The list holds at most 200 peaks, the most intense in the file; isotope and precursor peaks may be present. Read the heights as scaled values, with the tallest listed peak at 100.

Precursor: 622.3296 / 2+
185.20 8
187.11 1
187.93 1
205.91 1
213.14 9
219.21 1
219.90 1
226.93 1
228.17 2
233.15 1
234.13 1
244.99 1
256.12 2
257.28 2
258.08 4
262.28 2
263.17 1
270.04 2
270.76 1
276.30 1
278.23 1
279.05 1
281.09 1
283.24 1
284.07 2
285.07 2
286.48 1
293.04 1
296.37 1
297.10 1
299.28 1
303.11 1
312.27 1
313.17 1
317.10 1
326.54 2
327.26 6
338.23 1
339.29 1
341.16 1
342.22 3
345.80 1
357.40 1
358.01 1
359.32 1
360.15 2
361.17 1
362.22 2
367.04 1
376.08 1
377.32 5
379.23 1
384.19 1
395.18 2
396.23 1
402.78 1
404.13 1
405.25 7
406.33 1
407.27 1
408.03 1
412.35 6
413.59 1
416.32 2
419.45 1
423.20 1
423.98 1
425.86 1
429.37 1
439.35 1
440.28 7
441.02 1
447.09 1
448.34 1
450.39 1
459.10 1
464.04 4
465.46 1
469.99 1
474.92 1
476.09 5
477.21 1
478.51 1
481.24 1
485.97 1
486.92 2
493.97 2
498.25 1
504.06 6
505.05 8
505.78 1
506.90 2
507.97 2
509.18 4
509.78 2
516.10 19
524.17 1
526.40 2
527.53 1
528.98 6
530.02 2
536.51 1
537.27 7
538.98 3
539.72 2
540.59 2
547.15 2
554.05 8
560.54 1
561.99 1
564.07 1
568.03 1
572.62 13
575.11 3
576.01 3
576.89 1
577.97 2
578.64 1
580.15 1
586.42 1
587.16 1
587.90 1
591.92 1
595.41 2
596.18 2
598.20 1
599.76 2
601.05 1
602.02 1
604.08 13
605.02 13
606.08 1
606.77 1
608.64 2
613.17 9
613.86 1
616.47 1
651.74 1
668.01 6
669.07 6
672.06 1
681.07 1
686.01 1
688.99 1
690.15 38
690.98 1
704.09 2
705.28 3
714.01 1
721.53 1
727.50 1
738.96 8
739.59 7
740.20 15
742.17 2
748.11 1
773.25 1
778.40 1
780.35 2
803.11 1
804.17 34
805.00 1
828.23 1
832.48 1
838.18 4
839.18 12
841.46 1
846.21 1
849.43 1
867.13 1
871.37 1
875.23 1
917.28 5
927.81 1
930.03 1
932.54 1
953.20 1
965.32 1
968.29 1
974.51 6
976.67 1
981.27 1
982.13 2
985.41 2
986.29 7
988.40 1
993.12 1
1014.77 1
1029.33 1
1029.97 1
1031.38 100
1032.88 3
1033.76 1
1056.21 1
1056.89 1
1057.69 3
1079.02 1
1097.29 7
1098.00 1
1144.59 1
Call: VIGGLNPESTEK
Probability correct: 0.99
PTMs: none
Chemical formula: C53H90N14O20
Theoretical neutral mass: 1242.6456 Da
Precursor error: -0.8 ppm
Bonds covered: 8 of 11
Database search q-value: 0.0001
Order not fixed by the main ion series: P7-E8, S9-E11
Fragment assignments: y4 = 464.04 | y6 = 690.15 | y7 = 804.17 | y8 = 917.28 | y9 = 974.51 | y10 = 1031.38 | y10 2+ = 516.10 | y11 2+ = 572.62 | b2 = 213.14 | b3 = 270.04 | b4 = 327.26 | b5 = 440.28 | b6 = 554.05 | b8 = 780.35 | b11 = 1097.29 | y2-H2O = 258.08 | y3-NH3 = 360.15 | y5-H2O = 575.11 | b6-NH3 = 537.27 | a2 = 185.20 | a9 = 839.18 | precursor-H2O 2+ = 613.17 | y3-NH3 M+1 = 361.17 | y6 M+1 = 690.98 | y7 M+1 = 805.00

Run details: Enzymatic digestion was performed using trypsin. Instrument and fragmentation method: Orbitrap Fusion Lumos, CID. Fragment masses are of low resolution, good to about 0.5 m/z.